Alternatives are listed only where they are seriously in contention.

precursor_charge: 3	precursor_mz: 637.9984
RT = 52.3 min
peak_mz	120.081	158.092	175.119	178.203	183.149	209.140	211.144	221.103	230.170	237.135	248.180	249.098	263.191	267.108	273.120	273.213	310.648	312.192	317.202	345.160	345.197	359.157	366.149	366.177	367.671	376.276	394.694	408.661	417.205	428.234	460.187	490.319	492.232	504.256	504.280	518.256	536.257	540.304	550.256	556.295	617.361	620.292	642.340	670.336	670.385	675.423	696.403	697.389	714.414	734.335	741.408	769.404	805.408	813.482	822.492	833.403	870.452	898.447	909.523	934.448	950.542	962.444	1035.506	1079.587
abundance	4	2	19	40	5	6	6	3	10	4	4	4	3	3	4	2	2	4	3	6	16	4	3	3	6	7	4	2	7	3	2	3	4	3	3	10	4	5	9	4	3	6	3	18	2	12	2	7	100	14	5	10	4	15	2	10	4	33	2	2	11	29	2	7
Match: (tmt)-N(deam)M(ox)QNVEHVPLTLDR [confident, 99%]
Mods: a TMT 6/10/11-plex tag on the N-terminus, deamidation on N1 and oxidation on M2
Theoretical neutral mass: 1910.9723 Da
Mass error: +0.6 ppm
Matched intensity: 72%
Bond coverage: 11 of 13
Fragment matches: 158.092 = y1-NH3; 175.119 = y1; 183.149 = internal PL-CO; 209.140 = internal HV-CO; 211.144 = internal PL; 230.170 = intact tag; 237.135 = internal HV; 249.098 = internal EH-H2O; 267.108 = internal EH; 273.120 = y2-NH3; 312.192 = internal PLT; 317.202 = a1; 345.197 = b1; 366.177 = internal VEH; 428.234 = b2-CH4SO; 492.232 = b2; 504.280 = y4; 540.304 = internal PLTLD; 550.256 = b7^2; 556.295 = b3-CH4SO; 617.361 = y5; 620.292 = b3; 670.336 = b4-CH4SO; 696.403 = y6-H2O; 697.389 = y6-NH3; 714.414 = y6; 734.335 = b4; 769.404 = b5-CH4SO; 805.408 = a5; 813.482 = y7; 833.403 = b5; 898.447 = b6-CH4SO; 934.448 = a6; 950.542 = y8; 962.444 = b6; 1035.506 = b7-CH4SO; 1079.587 = y9

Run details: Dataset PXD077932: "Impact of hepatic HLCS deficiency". Biological source: Mus musculus. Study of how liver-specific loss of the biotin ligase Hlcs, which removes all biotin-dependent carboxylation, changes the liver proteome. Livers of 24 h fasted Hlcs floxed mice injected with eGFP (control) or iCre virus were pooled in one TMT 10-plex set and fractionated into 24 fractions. Sample details: run type: fraction series; material: liver; genotype: Hlcs floxed; time: 24 h fasted; tmt mix: eGFP-injected control and iCre-injected Hlcs liver knockout; fraction: 24. Proteins were digested with trypsin. Instrument used: Orbitrap Fusion Lumos. Fragmentation used: HCD.